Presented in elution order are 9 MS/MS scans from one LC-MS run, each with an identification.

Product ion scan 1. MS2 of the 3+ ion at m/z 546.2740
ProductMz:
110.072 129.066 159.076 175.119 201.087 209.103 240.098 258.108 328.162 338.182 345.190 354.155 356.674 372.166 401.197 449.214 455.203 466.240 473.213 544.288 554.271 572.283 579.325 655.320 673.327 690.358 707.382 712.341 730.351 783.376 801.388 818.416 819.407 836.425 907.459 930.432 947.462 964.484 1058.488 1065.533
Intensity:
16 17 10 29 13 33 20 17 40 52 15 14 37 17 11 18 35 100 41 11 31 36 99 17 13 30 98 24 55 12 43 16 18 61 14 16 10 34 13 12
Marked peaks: 110.072: imm(H), 129.066: internal-GA, 159.076: internal-TG, 175.119: y1, 201.087: internal-AE, 209.103: b2, 240.098: internal-EQ-H2O, 258.108: internal-EQ, 328.162: b6-H2O 2+, 338.182: y2, 354.155: b3-H2O, 356.674: b7-H2O 2+, 372.166: b3, 401.197: b8 2+, 449.214: y3-NH3, 455.203: b4-H2O, 466.240: y3, 473.213: b4, 544.288: a5, 554.271: b5-H2O, 572.283: b5, 579.325: y4, 655.320: b6-H2O, 673.327: b6, 690.358: y5-NH3, 707.382: y5, 712.341: b7-H2O, 730.351: b7, 783.376: b8-H2O, 801.388: b8, 818.416: y6-H2O, 836.425: y6, 907.459: y7, 930.432: b9, 947.462: y8-NH3, 964.484: y8, 1058.488: b10, 1065.533: y9
Candidate: HAYTVTGAEQIQYR
Confidence in the match: 99%

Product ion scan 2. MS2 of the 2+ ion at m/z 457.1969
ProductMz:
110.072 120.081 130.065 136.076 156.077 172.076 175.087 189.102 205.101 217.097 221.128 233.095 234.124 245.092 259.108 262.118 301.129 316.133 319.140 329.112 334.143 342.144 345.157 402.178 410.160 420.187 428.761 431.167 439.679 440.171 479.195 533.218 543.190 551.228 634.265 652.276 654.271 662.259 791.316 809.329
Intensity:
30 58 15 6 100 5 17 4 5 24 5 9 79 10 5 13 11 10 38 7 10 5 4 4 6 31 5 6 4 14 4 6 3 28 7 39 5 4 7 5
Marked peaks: 110.072: imm(H), 120.081: imm(F), 136.076: imm(Y), 156.077: y1, 205.101: internal-TM-CO, 233.095: internal-TM, 234.124: a2, 245.092: b2-NH3, 262.118: b2, 301.129: y2-H2O, 316.133: internal-TMT-H2O, 319.140: y2, 334.143: internal-TMT, 345.157: b3-H2O, 402.178: y3-H2O, 420.187: y3, 533.218: y4-H2O, 551.228: y4, 634.265: y5-H2O, 652.276: y5
Candidate: NFTMTYH
Confidence in the match: 99%

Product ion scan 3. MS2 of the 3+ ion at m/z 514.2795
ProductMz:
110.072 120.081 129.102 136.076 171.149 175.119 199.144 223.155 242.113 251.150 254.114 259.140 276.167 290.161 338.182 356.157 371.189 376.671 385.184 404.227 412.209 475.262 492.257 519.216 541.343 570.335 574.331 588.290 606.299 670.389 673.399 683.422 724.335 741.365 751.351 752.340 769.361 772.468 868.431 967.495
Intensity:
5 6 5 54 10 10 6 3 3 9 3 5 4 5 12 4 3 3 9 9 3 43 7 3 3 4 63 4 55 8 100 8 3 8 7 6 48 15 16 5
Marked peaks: 110.072: imm(H), 136.076: imm(Y), 171.149: internal-VV-CO, 175.119: y1, 199.144: internal-VV, 223.155: a2, 242.113: internal-SPG, 251.150: b2, 259.140: y2-NH3, 276.167: y2, 338.182: b3, 356.157: internal-SPGN, 376.671: b7-NH3 2+, 385.184: b7 2+, 404.227: y3, 475.262: y4, 492.257: b5, 574.331: y5, 588.290: b6-H2O, 606.299: b6, 673.399: y6, 741.365: a7, 751.351: b7-H2O, 752.340: b7-NH3, 769.361: b7, 772.468: y7, 868.431: b8, 967.495: b9
Candidate: HLSPGNYVVVAQTR
Confidence in the match: 99%

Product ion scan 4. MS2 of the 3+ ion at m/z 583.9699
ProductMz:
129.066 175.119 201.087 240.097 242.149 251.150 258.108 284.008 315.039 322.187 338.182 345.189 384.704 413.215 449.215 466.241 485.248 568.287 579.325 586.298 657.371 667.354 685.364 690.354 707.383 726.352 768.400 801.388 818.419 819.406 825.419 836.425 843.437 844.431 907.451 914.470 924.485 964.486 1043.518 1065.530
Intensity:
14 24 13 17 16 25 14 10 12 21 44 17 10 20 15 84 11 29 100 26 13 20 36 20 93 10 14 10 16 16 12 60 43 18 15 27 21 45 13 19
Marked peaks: 129.066: internal-GA, 175.119: y1, 201.087: internal-AE, 240.097: internal-EQ-H2O, 242.149: internal-QI, 251.150: b2, 258.108: internal-EQ, 322.187: b3, 338.182: y2, 384.704: b7-H2O 2+, 413.215: b8-H2O 2+, 449.215: y3-NH3, 466.241: y3, 485.248: b4, 568.287: b5-H2O, 579.325: y4, 586.298: b5, 657.371: a6, 667.354: b6-H2O, 685.364: b6, 690.354: y5-NH3, 707.383: y5, 768.400: b7-H2O, 818.419: y6-H2O, 819.406: y6-NH3, 825.419: b8-H2O, 836.425: y6, 843.437: b8, 914.470: b9, 964.486: y8, 1043.518: b10, 1065.530: y9
Candidate: LHAYTVTGAEQIQYR
Confidence in the match: 98%

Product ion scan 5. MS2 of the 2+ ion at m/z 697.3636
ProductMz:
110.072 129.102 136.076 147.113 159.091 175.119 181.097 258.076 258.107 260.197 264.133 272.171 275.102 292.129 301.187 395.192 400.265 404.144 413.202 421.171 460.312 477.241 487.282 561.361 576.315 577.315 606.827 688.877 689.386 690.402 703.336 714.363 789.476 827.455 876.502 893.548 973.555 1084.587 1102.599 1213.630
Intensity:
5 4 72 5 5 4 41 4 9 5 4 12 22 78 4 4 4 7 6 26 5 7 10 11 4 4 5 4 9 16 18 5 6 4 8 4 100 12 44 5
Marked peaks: 129.102: y1-H2O, 136.076: imm(Y), 147.113: y1, 258.107: internal-QE, 260.197: y2, 264.133: a2, 275.102: b2-NH3, 292.129: b2, 404.144: b3-NH3, 413.202: internal-EPSV, 421.171: b3, 460.312: y4, 487.282: y9 2+, 561.361: y5, 606.827: y11-H2O 2+, 690.402: y6, 789.476: y7, 876.502: y8, 973.555: y9, 1084.587: y10-H2O, 1102.599: y10, 1213.630: y11-NH3
Candidate: YQEPSVETSIIK
Confidence in the match: 99%

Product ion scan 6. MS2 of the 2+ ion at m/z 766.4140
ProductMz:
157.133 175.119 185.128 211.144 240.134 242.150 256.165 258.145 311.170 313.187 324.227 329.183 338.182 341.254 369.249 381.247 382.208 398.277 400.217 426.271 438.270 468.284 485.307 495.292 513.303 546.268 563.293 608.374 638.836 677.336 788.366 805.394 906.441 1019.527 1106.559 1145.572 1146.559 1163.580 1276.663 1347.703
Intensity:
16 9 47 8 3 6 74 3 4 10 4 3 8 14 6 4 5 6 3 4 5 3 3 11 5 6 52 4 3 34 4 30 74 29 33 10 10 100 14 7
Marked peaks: 157.133: a2, 175.119: y1, 185.128: b2, 240.134: internal-LGS-H2O, 242.150: internal-ALG, 256.165: b3, 258.145: internal-LGS, 313.187: internal-AALG, 329.183: internal-ALGS, 338.182: y2, 341.254: a4, 369.249: b4, 398.277: a5, 426.271: b5, 485.307: a6, 495.292: b6-H2O, 513.303: b6, 546.268: y4-NH3, 563.293: y4, 608.374: b7-H2O, 638.836: y11 2+, 677.336: y5, 788.366: y6-NH3, 805.394: y6, 906.441: y7, 1019.527: y8, 1106.559: y9, 1145.572: y10-H2O, 1146.559: y10-NH3, 1163.580: y10, 1276.663: y11, 1347.703: y12
Candidate: LAALGSLTQNPQYR
Confidence in the match: 99%

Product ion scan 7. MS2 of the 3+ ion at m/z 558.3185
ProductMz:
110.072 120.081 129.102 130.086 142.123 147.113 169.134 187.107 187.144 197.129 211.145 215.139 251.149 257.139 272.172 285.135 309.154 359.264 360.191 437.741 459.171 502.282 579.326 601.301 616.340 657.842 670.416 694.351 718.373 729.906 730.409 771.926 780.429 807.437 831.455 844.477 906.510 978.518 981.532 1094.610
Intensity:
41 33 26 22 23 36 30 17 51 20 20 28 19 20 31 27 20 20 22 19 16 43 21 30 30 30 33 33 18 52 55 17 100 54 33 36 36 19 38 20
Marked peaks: 110.072: imm(H), 129.102: y1-H2O, 130.086: y1-NH3, 147.113: y1, 187.144: a2, 197.129: b2-H2O, 215.139: b2, 251.149: internal-IH, 359.264: y3, 579.326: b5, 616.340: y11 2+, 657.842: b12 2+, 670.416: y6, 729.906: y13 2+, 730.409: y13 2+ iso1, 780.429: y14 2+, 844.477: y8, 981.532: y9, 1094.610: y10
Candidate: ITNIHLHSSPVDLVK
Confidence in the match: 99%

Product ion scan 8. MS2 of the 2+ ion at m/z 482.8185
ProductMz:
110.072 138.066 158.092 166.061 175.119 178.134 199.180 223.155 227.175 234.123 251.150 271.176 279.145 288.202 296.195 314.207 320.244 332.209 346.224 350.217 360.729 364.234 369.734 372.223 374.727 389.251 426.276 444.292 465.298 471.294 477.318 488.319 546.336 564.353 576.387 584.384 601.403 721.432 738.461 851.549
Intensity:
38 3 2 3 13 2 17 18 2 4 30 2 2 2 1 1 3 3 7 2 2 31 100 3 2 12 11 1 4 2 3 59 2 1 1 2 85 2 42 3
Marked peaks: 110.072: imm(H), 158.092: y1-NH3, 175.119: y1, 199.180: a2, 223.155: internal-LH-CO, 227.175: b2, 251.150: internal-LH, 271.176: y2-NH3, 288.202: y2, 296.195: internal-LVT-H2O, 314.207: internal-LVT, 346.224: b3-H2O, 350.217: internal-HLV, 360.729: y6-H2O 2+, 364.234: b3, 369.734: y6 2+, 372.223: y3-NH3, 389.251: y3, 426.276: y7 2+, 471.294: y4-NH3, 477.318: b4, 488.319: y4, 576.387: b5, 601.403: y5, 721.432: y6-NH3, 738.461: y6, 851.549: y7
Candidate: LLHLVTLR
Confidence in the match: 99%

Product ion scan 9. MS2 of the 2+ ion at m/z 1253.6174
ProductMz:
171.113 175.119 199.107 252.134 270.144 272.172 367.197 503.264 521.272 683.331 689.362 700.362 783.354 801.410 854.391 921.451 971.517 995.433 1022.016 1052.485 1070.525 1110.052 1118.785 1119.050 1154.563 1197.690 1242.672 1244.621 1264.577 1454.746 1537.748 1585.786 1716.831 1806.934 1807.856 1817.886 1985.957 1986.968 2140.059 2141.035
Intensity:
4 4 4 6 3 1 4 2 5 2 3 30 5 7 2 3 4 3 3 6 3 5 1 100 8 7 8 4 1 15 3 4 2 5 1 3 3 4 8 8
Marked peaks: 171.113: a2, 175.119: y1, 199.107: b2, 252.134: b3-H2O, 270.144: b3, 367.197: b4, 503.264: b6-H2O, 521.272: b6, 683.331: y6-NH3, 689.362: b8, 700.362: y6, 801.410: y7, 921.451: b10, 971.517: y9, 1052.485: b11, 1070.525: y21 2+, 1110.052: y22-H2O 2+, 1119.050: y22 2+, 1154.563: y23 2+, 1242.672: y12, 1244.621: parent-H2O 2+, 1264.577: b13, 1454.746: y14, 1585.786: y15, 1716.831: y16, 1817.886: y17, 1985.957: y19, 1986.968: y19 iso1, 2140.059: y21
Candidate: TPAPPGPATMMPDGTLGLTPPTTER
Confidence in the match: 99%

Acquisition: Sample organism: Homo sapiens. Method used for fragmentation: HCD.